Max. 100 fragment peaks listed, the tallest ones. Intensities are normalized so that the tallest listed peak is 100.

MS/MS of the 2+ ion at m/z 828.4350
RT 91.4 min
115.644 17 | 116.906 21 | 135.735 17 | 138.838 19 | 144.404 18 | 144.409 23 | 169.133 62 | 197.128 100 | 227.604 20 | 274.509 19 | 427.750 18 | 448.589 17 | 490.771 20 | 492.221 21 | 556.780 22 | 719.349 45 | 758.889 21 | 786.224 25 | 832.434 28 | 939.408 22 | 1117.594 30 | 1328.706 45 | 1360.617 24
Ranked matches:
1) PVMPNTALIGGINC[Carbamidomethyl]AK (confidence 90%)
Mods: carbamidomethylation on C14
Precursor mass error: +1.2 ppm
Explained intensity: 51%
Bonds covered: 6 of 15
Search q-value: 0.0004
Source protein: UDP-glucuronosyltransferase (UGT1A1, A0A671XNX3)
Protein positions: 266-281
Organism: Sparus aurata
Precursor neutral mass: 1654.855 Da
Marked peaks:
492.22 → y4
719.35 → y7
832.43 → y8
1117.59 → y11
1328.71 → y13
197.13 → b2
169.13 → a2

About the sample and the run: Sampled organism(s): Sparus aurata. Recorded for this sample: material: liver; trial: hypoxia; time: 48 h. Proteolytic enzyme: trypsin. Instrument: Q Exactive.